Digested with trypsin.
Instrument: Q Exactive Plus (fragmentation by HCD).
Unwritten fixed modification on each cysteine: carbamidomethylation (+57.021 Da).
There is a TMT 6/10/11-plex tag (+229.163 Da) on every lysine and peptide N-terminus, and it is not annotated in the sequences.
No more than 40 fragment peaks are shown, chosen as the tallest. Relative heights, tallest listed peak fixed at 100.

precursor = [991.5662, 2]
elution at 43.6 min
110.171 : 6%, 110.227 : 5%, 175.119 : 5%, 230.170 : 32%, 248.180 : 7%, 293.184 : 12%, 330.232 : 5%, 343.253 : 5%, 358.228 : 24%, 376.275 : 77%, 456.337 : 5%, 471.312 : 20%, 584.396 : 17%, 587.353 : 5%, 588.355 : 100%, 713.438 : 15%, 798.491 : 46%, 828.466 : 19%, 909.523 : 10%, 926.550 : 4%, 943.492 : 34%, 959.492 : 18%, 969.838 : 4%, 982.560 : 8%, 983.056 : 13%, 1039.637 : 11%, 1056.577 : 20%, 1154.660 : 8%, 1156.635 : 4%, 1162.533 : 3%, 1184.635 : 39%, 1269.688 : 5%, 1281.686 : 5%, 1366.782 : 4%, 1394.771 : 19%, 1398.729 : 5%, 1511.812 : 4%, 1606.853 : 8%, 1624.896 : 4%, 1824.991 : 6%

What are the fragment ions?
376.275 is y1 +K | 588.355 is y3 +PD | 798.491 is y5 +PI | 926.550 is y6 +Q | 1039.637 is y7 +I | 1154.660 is y8 +D | 1269.688 is y9 +N[Deamidated] | 1398.729 is y10 +E | 1511.812 is y11 +L | 1624.896 is y12 +L | 358.228 is b1 +Q | 471.312 is b2 +L | 584.396 is b3 +L | 713.438 is b4 +E | 828.466 is b5 +N[Deamidated] | 943.492 is b6 +D | 1056.577 is b7 +I | 1184.635 is b8 +Q | 1281.686 is b9 +P | 1394.771 is b10 +I | 1606.853 is b12 +PD | 909.523 is y6-NH3 | 330.232 is a1 | 1156.635 is a8 | 1366.782 is a10 | 982.560 is p-H2O^2 | 983.056 is p-NH3^2 | 230.170 is whole tag

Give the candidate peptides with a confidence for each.
QLLEN[Deamidated]DIQPIPDK
Assignment confidence: 0.99
Other possibilities: nothing close